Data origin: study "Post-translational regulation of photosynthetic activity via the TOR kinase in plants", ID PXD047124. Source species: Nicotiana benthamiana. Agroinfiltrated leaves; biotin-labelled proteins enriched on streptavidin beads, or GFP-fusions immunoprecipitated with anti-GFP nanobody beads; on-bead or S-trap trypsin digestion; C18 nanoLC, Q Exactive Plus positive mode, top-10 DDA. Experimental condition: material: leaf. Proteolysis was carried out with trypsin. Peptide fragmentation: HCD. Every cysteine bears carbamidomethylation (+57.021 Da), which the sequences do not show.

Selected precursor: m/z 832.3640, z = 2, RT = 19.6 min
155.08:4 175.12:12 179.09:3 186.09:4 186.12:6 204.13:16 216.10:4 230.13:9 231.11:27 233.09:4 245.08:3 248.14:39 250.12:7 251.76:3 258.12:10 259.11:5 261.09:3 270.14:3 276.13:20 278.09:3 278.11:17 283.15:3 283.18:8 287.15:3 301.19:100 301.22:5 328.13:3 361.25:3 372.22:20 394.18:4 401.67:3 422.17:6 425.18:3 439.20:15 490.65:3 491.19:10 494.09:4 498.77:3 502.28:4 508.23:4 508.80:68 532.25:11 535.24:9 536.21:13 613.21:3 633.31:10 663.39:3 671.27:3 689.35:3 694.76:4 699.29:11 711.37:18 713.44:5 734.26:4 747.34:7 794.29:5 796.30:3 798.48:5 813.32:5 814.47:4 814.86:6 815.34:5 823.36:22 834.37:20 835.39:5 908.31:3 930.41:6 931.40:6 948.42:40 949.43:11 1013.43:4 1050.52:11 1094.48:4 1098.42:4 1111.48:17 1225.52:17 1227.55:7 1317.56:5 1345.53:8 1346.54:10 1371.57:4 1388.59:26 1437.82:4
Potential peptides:
1. QFYNYNSNTCAPGK 99%
Formula: C72H102N20O24S; Monoisotopic mass: 1662.7097 Da; Intensity explained: 58%; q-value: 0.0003; Protein match: Cysteine-rich venom protein (A0A9Y1LRP6); Stretches of unproven order: Q1-F2, N8-T9, G13-K14
Assignments:
- 204.13: y2
- 301.19: y3
- 372.22: y4
- 532.25: y5
- 747.34: y7
- 834.37: y8
- 948.42: y9
- 1111.48: y10
- 1225.52: y11
- 1388.59: y12
- 276.13: b2
- 439.20: b3
- 186.12: y2-H2O
- 283.18: y3-H2O
- 930.41: y9-H2O
- 1371.57: y12-NH3
- 258.12: b2-H2O
- 259.11: b2-NH3
- 422.17: b3-NH3
- 536.21: b4-NH3
- 813.32: b6-NH3
- 1345.53: b11-H2O
- 248.14: a2
- 823.36: precursor-H2O 2+
- 155.08: internal PG
- 216.10: internal NT
- 250.12: internal YN-CO
- 278.11: internal YN
- 425.18: internal FYN
- 1346.54: b11-H2O isotope